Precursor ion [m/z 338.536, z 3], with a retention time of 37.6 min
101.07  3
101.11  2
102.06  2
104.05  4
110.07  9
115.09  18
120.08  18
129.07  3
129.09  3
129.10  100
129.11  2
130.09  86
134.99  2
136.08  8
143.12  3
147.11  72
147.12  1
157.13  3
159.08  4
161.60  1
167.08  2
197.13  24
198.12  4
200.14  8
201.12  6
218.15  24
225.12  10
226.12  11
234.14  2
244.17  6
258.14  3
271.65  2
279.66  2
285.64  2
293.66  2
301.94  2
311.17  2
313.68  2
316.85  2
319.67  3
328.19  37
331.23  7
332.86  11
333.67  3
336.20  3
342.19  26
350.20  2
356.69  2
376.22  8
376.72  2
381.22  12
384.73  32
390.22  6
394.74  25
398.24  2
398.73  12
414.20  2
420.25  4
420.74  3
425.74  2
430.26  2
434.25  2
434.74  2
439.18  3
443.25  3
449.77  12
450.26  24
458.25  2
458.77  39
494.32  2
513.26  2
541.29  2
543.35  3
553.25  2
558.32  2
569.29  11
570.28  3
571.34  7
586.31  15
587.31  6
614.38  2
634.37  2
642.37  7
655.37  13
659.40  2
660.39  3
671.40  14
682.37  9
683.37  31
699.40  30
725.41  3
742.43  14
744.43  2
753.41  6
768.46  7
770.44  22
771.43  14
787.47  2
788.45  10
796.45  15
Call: PQMRGLLAK
Reliability: 99%
Modifications: none
Intensity explained: 55%
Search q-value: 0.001
Protein match: Cytochrome c oxidase subunit 6C (Cox6c, Q9CPQ1)
Precursor neutral mass: 1012.586 Da
Order not shown by the fragments: M3-R4
What each peak is: 101.07 imm Q, 101.11 imm K, 104.05 imm M, 129.10 y(1)-H2O, 129.11 imm R, 130.09 y(1)-NH3, 147.11 y(1), 198.12 a(2), 200.14 y(2)-H2O, 201.12 y(2)-NH3, 218.15 y(2), 226.12 b(2), 285.64 b(5)(2+), 331.23 y(3), 332.86 prec-NH3(3+), 333.67 b(6)-NH3(2+), 342.19 b(6)(2+), 390.22 b(7)-NH3(2+), 394.74 y(7)(2+), 398.73 b(7)(2+), 425.74 b(8)-NH3(2+), 434.25 b(8)(2+), 450.26 y(8)-NH3(2+), 458.25 int(MRGL), 458.77 y(8)(2+), 513.26 b(4), 553.25 b(5)-NH3, 570.28 b(5), 655.37 a(6), 683.37 b(6), 768.46 a(7), 796.45 b(7)

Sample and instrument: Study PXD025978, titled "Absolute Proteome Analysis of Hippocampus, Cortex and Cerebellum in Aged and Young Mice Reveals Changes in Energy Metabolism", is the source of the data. This one is from Mus musculus. Experimental condition: strain: C57BL/10J; extract: SDS lysate, MED FASP LysC and trypsin digest. Proteins were cut into peptides with trypsin. The peptide ions were fragmented by HCD; the mass spectrometer was Q Exactive HF.